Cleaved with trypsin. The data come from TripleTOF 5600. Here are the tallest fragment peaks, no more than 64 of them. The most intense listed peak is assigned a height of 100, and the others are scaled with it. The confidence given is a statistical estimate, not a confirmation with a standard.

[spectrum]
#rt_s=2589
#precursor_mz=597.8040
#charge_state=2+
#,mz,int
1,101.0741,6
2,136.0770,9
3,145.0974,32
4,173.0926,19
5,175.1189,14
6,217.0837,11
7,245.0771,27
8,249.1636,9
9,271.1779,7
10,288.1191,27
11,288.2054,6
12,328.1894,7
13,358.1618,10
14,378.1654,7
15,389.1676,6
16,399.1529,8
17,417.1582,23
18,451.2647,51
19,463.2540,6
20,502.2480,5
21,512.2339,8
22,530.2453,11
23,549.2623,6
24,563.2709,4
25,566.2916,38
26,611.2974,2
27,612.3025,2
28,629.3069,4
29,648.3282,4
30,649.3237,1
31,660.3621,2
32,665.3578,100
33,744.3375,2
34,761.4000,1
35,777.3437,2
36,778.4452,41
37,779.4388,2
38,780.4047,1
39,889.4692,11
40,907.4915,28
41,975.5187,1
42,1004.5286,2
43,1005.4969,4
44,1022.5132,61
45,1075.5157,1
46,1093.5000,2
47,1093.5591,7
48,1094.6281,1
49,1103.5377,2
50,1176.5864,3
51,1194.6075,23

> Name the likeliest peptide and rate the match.
TADEIVDYIR 99%

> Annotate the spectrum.
175.1189 y1 +R, 288.2054 y2 +I, 451.2647 y3 +Y, 566.2916 y4 +D, 665.3578 y5 +V, 778.4452 y6 +I, 907.4915 y7 +E, 1022.5132 y8 +D, 1093.5591 y9 +A, 173.0926 b2 +TA, 288.1191 b3 +D, 417.1582 b4 +E, 530.2453 b5 +I, 629.3069 b6 +V, 744.3375 b7 +D, 271.1779 y2-NH3, 549.2623 y4-NH3, 648.3282 y5-NH3, 889.4692 y7-H2O, 1005.4969 y8-NH3, 399.1529 b4-H2O, 512.2339 b5-H2O, 611.2974 b6-H2O, 145.0974 a2, 389.1676 a4, 502.2480 a5, 217.0837 internal DE-CO, 245.0771 internal DE, 328.1894 internal IVD, 358.1618 internal DEI, 378.1654 internal VDY, 136.0770 immonium Y

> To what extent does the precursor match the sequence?
The mass error is +0.5 ppm, as the calculated m/z is 597.8037.